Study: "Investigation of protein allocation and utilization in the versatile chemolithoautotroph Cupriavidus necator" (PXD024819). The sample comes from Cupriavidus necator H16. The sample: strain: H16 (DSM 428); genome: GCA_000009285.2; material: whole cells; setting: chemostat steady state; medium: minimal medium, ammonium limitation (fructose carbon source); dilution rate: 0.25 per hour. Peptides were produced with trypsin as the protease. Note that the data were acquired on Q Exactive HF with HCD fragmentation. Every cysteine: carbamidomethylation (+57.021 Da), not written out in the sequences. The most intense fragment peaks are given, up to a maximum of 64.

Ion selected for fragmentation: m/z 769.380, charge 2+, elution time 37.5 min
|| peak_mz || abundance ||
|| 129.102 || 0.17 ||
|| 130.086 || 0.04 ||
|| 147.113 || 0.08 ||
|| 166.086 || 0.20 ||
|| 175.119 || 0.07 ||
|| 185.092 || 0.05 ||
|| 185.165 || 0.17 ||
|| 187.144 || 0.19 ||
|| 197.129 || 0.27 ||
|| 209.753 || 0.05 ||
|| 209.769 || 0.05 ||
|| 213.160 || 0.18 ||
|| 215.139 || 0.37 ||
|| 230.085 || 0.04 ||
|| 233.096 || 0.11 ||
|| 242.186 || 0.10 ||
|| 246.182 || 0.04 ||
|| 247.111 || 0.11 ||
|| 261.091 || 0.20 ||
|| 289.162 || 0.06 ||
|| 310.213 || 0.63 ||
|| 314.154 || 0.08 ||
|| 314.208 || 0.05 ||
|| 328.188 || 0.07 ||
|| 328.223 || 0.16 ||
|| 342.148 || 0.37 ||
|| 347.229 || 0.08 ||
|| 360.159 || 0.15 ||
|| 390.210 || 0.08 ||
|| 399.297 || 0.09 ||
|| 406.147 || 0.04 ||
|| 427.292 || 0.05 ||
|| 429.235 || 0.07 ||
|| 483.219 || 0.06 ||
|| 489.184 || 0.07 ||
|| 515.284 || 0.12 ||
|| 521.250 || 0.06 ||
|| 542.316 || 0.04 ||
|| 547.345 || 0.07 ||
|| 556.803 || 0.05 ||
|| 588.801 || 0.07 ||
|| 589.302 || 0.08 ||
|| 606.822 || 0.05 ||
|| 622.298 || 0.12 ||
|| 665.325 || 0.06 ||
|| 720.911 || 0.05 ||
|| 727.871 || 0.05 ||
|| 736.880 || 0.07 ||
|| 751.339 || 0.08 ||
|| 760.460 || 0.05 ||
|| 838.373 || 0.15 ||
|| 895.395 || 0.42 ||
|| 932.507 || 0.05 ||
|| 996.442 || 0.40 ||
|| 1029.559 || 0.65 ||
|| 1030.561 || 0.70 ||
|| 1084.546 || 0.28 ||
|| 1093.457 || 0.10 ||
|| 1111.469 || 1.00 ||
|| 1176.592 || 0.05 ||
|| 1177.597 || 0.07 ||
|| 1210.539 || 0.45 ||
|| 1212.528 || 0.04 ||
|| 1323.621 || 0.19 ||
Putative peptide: ITLVDTGSETMTGGR
Probability: 0.99
Molecular formula: C62H108N18O25S
Share of listed intensity explained: 55%
Species: Cupriavidus necator
Neutral mass: 1536.745 Da
Matched peaks: 175.12 y1, 289.16 y3, 390.21 y4, 521.25 y5, 622.30 y6, 751.34 y7, 838.37 y8, 895.40 y9, 996.44 y10, 1111.47 y11, 1210.54 y12, 1323.62 y13, 215.14 b2, 328.22 b3, 427.29 b4, 542.32 b5, 1093.46 y11-H2O, 197.13 b2-H2O, 310.21 b3-H2O, 187.14 a2, 399.30 a4, 185.17 int(LV-CO), 213.16 int(LV), 233.10 int(TM), 314.21 int(TLV), 328.19 int(LVD), 429.24 int(TLVD)
Probable co-eluting peptide: EMVM[Oxidation]PGDNVSITVK, 2+, precursor 768.38. Ions: 147.11 y1, 246.18 y2, 261.09 b2, 347.23 y3, 360.16 b3, 547.35 y5, 760.46 y7, 932.51 y9, 1029.56 y10, 1176.59 y11